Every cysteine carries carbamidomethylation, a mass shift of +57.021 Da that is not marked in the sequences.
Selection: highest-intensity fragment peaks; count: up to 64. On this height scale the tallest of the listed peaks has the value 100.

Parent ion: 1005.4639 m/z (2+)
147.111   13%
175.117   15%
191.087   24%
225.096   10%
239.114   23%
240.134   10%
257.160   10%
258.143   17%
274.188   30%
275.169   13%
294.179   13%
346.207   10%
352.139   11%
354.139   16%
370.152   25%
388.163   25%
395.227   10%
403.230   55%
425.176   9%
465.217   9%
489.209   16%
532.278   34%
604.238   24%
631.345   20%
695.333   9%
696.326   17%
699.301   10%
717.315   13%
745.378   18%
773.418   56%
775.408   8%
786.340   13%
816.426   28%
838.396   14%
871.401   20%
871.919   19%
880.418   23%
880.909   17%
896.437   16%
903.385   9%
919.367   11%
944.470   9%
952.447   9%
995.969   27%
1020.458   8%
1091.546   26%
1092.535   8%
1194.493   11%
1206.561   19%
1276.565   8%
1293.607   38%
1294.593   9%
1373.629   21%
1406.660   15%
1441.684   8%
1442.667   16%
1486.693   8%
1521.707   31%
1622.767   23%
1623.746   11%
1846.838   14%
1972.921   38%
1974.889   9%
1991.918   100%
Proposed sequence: YSHTDLSDFQANVEGAQK
Chance of being right: 0.99
Modifications: none | Theoretical neutral mass: 2008.9126 Da | Precursor mass error: +0.3 ppm | Explained intensity: 54% | Cleavages seen: 17 of 17 | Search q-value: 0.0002 | Protein: Efem/EfeO family lipoprotein (SRIMR7_29560, A0ABY3Z8D0) | Residues: 289-306 | Taxon: Streptomyces rimosus | Observed mass: 2008.913 Da | Order not fixed by the main ion series: none
Annotated peaks:
  147.111 y1
  225.096 internal SH
  239.114 internal HT
  257.160 y2-H2O
  258.143 y2-NH3
  275.169 y2
  346.207 y3
  354.139 internal HTD
  370.152 b3-H2O
  388.163 b3
  403.230 y4
  489.209 b4
  532.278 y5
  604.238 b5
  631.345 y6
  695.333 y13-NH3++
  699.301 b6-H2O
  717.315 b6
  745.378 y7
  786.340 b7-H2O
  816.426 y8
  871.401 y16-H2O++
  871.919 y16-NH3++
  880.418 y16++
  919.367 b8
  944.470 y9
  1091.546 y10
  1194.493 b10
  1206.561 y11
  1276.565 y12-NH3
  1293.607 y12
  1521.707 y14
  1622.767 y15
  1846.838 y17

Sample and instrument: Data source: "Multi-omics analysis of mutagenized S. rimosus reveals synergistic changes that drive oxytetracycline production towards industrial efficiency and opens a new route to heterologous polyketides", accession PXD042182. The biological source of the sample is Streptomyces rimosus subsp. rimosus. Experimental condition: material: cells. Cleaved with trypsin. Analysis was carried out on Q Exactive HF. Peaks come from MaxQuant's processed lists, in which most multiply charged fragments are given as 1+.